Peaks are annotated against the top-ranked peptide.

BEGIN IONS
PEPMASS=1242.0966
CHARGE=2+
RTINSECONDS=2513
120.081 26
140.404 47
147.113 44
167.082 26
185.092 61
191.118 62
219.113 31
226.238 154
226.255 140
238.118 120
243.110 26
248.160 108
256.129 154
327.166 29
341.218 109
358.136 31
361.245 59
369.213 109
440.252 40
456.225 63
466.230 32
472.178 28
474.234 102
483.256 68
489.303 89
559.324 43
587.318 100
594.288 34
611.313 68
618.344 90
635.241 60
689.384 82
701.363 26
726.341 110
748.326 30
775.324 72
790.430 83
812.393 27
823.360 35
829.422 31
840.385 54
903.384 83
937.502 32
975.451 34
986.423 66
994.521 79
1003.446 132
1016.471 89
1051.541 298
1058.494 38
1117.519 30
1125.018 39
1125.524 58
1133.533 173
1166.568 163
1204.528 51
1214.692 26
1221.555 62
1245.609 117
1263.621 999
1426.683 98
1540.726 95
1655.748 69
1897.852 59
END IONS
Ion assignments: 120.081 [imm. F], 147.113 [y1], 191.118 [a2], 219.113 [b2], 238.118 [internal PSA-H2O], 248.160 [y2], 256.129 [internal PSA], 358.136 [internal NQD], 361.245 [y3], 369.213 [internal PSAI], 456.225 [b5-H2O], 472.178 [internal NQDN], 474.234 [b5], 483.256 [internal PSAIN], 489.303 [y4], 559.324 [a6], 587.318 [b6], 611.313 [internal PSAINQ], 618.344 [y5], 689.384 [y6], 701.363 [b7], 790.430 [y7], 812.393 [b8-NH3], 829.422 [b8], 937.502 [y8], 994.521 [y9], 1051.541 [y10], 1058.494 [b10], 1204.528 [b11-NH3], 1221.555 [b11], 1245.609 [y12-NH3]
Potential peptides:
#1 AFPSAINQDNYPNGGFTAEQITK, probability 99%
Mods: none; Elemental formula: C110H163N29O37; Error: +0.9 ppm; Matched intensity: 42%; Cleavages seen: 17 of 22; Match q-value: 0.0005; Taxon: Staphylococcus aureus

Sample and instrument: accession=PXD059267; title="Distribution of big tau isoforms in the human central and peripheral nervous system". The sample was taken from Homo sapiens. Digest: trypsin. Peptides were fragmented with HCD and the spectra were recorded on Orbitrap Exploris 480.